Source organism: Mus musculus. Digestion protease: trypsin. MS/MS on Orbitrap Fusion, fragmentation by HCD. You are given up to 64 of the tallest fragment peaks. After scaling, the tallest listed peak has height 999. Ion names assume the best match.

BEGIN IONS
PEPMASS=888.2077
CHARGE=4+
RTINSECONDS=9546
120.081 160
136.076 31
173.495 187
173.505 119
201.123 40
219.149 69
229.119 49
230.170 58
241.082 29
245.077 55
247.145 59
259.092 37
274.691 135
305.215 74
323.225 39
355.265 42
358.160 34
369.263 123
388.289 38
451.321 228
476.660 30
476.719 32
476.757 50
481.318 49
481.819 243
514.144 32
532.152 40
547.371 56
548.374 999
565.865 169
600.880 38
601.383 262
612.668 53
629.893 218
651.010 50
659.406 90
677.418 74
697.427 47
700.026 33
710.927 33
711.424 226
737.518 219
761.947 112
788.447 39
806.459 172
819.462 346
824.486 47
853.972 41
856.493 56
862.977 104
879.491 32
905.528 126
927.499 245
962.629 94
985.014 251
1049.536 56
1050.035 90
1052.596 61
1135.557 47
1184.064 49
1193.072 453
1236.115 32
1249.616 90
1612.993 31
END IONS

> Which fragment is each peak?
451.321 -> y(1); 548.374 -> y(2); 274.691 -> y(2)^2+; 677.418 -> y(3); 806.459 -> y(4); 905.528 -> y(5); 1052.596 -> y(6); 737.518 -> b(1); 369.263 -> b(1)^2+; 962.629 -> b(3); 481.819 -> b(3)^2+; 565.865 -> b(5)^2+; 601.383 -> b(6)^2+; 629.893 -> b(7)^2+; 711.424 -> b(8)^2+; 761.947 -> b(9)^2+; 819.462 -> b(10)^2+; 862.977 -> b(11)^2+; 927.499 -> b(12)^2+; 985.014 -> b(13)^2+; 1049.536 -> b(14)^2+; 1135.557 -> b(16)^2+; 1193.072 -> b(17)^2+; 1249.616 -> b(18)^2+; 659.406 -> y(3)-H2O; 788.447 -> y(4)-H2O; 853.972 -> b(11)-H2O^2+; 1184.064 -> b(17)-H2O^2+; 201.123 -> int(DL-CO); 219.149 -> int(FV-CO); 229.119 -> int(DL); 241.082 -> int(EE-H2O); 245.077 -> int(ED); 247.145 -> int(FV); 259.092 -> int(EE); 358.160 -> int(VEE); 120.081 -> immonium F; 136.076 -> immonium Y; 305.215 -> tag ion; 1050.035 -> b(14)^2+ 13C

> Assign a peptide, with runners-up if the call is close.
(tmtpro)-K(tmtpro)PQPAAGYTDSEDEGDDLFVEEPK(tmtpro)
Match confidence: confident

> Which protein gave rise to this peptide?
Transport and Golgi organization protein 1 homolog (Mia3, Q8BI84), residues 411 to 434.

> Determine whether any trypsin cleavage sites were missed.
Missed cleavages: none.

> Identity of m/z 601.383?
m/z 601.383 is b(6)^2+: the first 6 residues (KPQPAA), charge 2+.